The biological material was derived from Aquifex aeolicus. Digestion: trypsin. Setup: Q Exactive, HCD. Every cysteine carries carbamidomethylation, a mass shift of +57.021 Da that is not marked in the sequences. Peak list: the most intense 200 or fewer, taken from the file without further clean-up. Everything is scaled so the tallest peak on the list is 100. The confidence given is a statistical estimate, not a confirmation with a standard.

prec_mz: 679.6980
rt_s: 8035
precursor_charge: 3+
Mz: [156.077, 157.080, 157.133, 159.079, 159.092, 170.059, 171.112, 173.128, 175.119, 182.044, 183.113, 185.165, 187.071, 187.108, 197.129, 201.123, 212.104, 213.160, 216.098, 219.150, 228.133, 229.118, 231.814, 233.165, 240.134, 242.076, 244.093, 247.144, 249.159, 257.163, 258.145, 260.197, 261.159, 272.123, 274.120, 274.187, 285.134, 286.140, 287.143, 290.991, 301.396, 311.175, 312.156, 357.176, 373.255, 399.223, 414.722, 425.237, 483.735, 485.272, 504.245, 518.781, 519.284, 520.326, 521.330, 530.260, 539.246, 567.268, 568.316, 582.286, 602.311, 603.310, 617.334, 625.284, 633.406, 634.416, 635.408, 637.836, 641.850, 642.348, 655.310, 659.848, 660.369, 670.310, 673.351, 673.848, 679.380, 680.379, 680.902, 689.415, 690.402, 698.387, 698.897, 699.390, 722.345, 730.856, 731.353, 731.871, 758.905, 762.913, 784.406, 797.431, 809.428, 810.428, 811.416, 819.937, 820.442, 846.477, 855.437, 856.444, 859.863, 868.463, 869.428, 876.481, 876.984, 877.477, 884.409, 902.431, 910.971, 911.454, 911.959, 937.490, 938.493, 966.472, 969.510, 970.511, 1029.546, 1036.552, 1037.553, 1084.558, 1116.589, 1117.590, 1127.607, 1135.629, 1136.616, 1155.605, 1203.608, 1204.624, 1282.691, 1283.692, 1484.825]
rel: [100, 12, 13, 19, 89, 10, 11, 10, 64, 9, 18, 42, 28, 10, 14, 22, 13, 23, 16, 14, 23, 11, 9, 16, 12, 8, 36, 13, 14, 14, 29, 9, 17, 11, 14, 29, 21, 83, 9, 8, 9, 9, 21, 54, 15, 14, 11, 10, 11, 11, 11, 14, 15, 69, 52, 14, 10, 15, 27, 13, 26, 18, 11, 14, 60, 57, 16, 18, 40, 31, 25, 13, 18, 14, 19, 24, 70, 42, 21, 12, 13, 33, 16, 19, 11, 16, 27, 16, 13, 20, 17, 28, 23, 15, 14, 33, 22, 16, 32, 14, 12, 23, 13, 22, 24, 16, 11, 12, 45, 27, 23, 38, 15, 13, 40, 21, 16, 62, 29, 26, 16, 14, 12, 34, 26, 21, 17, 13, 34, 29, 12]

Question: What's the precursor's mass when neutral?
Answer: 2036.072 Da [(m/z − 1.00728) × 3].

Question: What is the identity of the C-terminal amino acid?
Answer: Histidine [H].

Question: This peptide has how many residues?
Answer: Residue count: 18.

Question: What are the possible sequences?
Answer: DGILNELFVVQARPETVH, probability 99%

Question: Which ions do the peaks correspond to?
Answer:
156.077  y1
286.140  b3
1036.552  y9
357.176  internal LNE
641.850  y11^2
937.490  y8
1135.629  y10
1282.691  y11
698.387  y12^2
819.937  y14^2
642.348  y11^2 13C
1283.692  y11 13C
258.145  a3
1037.553  y9 13C
568.316  y10^2
876.984  y15^2 13C
809.428  y7
876.481  y15^2
820.442  y14^2 13C
762.913  y13^2
519.284  y9^2 13C
938.493  y8 13C
810.428  y7 13C
625.284  b6-17
811.416  y14-17^2
399.223  b4
518.781  y9^2
582.286  y5
157.080  y1 13C
504.245  internal NELF
287.143  b3 13C

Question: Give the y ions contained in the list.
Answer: y1, y5, y7, y8, y9, y10, y11, y12, y13, y14 and y15.

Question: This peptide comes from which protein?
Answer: Phosphoenolpyruvate synthase (ppsA, O67899), residues 329 to 346.

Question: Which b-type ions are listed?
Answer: b3 and b4.